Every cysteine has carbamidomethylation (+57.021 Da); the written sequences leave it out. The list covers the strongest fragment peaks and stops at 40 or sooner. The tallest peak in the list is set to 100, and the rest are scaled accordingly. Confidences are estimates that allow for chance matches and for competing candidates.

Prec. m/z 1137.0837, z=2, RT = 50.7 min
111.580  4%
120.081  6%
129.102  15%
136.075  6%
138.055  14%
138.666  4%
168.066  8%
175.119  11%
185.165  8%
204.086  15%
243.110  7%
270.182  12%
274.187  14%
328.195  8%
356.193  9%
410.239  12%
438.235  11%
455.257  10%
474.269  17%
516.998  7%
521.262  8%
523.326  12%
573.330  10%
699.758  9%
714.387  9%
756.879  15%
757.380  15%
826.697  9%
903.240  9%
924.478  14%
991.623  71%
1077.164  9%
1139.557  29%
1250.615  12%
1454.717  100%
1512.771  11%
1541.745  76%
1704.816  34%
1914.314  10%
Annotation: F immonium at 120.08; Y immonium at 136.08; y(1) at 175.12; a(2) at 185.17; GAN internal at 243.11; b(3) at 270.18; y(2) at 274.19; LGAN internal at 356.19; b(5)-17 at 438.24; b(5) at 455.26; y(4) at 474.27; y(5) at 573.33; b(7)-17 at 714.39; y(8) at 924.48; y(10) at 1139.56; y(13) at 1454.72; y(14) at 1541.75; y(15) at 1704.82
Candidate peptides: {"VLGANLYSPAFSQSTYVAEVR at M+1": 0.90}
Calculated monoisotopic mass: 2271.1535 Da
From protein: Protocadherin Fat 3 (FAT3, Q8TDW7)
Protein positions: 2486-2506
Organism: Homo sapiens
Precursor neutral mass: 2272.153 Da (M+1 peak)

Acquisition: Species: Homo sapiens. enzyme=trypsin. Fragmentation was carried out by HCD.